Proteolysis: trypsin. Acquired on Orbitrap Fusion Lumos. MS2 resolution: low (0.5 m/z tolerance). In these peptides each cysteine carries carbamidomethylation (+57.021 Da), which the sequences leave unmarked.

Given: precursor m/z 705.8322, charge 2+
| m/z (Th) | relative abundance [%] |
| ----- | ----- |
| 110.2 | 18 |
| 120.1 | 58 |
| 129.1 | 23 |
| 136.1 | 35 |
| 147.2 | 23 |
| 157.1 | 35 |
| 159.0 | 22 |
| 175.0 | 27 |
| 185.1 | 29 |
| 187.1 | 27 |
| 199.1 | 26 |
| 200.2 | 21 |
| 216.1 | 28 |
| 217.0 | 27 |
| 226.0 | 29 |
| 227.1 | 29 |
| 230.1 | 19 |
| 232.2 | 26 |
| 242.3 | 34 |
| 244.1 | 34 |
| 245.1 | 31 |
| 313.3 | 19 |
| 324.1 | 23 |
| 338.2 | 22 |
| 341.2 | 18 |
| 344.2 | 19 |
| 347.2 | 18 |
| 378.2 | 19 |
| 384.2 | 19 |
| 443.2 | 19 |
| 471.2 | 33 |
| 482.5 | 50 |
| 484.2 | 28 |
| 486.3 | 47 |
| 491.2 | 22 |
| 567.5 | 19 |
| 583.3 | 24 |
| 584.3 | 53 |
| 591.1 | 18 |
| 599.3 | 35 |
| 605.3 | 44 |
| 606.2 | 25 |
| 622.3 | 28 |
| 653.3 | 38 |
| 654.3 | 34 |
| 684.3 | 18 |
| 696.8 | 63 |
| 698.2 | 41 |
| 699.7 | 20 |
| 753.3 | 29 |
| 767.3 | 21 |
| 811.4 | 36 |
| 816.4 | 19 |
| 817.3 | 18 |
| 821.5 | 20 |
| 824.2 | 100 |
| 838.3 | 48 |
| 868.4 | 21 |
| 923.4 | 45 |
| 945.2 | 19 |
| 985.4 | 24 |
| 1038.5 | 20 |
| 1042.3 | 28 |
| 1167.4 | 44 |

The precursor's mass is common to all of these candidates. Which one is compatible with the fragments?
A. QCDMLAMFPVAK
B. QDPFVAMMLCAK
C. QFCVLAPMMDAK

Answer: B
b and y ions matched: 1 for A, 11 for B and 2 for C.

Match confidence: 99%
Fragment ions: 120.1: Imm-F, 129.1: y1-H2O, 147.2: y1, 216.1: a2, 226.0: b2-H2O, 227.1: b2-NH3, 244.1: b2, 313.3: a3, 324.1: b3-NH3, 341.2: b3, 378.2: y3, 471.2: b4-NH3, 491.2: y4, 584.3: y10^2, 622.3: y5, 696.8: precursor-H2O^2, 753.3: y6, 824.2: y7, 923.4: y8, 1167.4: y10